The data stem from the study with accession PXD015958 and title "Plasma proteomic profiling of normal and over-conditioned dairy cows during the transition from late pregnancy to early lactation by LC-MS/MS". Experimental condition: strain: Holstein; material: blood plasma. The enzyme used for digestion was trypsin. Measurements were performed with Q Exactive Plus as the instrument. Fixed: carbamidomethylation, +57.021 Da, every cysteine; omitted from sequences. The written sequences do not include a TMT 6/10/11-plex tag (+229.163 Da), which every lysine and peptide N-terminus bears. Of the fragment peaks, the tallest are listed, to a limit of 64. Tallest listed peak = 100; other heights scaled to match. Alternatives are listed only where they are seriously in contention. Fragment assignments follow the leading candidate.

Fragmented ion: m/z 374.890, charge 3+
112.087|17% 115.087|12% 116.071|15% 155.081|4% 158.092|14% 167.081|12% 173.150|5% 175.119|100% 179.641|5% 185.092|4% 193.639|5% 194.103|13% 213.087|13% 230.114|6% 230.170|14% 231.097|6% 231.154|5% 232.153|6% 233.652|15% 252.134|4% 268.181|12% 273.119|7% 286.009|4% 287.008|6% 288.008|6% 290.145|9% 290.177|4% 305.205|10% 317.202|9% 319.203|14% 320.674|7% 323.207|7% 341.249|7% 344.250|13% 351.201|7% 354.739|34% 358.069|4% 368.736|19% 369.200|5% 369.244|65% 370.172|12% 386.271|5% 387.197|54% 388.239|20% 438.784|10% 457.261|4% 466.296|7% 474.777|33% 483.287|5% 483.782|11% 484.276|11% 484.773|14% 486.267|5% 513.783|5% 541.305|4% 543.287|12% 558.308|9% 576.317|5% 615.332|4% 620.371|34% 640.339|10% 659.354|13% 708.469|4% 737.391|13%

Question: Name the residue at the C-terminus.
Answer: Arginine, symbol R.

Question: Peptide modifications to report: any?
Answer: None.

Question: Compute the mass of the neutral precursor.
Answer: It comes to 1121.648 Da, via (m/z − 1.00728) × 3.

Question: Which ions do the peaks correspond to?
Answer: 175.119 y1; 387.197 y3; 620.371 b4-17; 474.777 b7^2+; 368.736 b5^2+; 112.087 imm R-17; 233.652 b2-17^2+; 230.170 cleaved tag; 319.203 b4^2+; 158.092 y1-17; 737.391 y7; 194.103 y3^2+; 213.087 internal-PD; 543.287 y5; 370.172 y3-17; 640.339 y6; 290.145 y2; 320.674 y6^2+; 273.119 y2-17; 466.296 b2-17; 351.201 internal-PPGV; 486.267 y4; 369.200 y7^2+; 193.639 b1^2+; 386.271 b1; 185.092 internal-PD-28; 252.134 internal-PPG; 155.081 internal-PG

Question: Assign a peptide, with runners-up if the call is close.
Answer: RPPGVPDR
Match probability: 99%

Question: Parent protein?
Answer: Ig-like domain-containing protein (A0A3Q1MBT3), residues 74 to 81.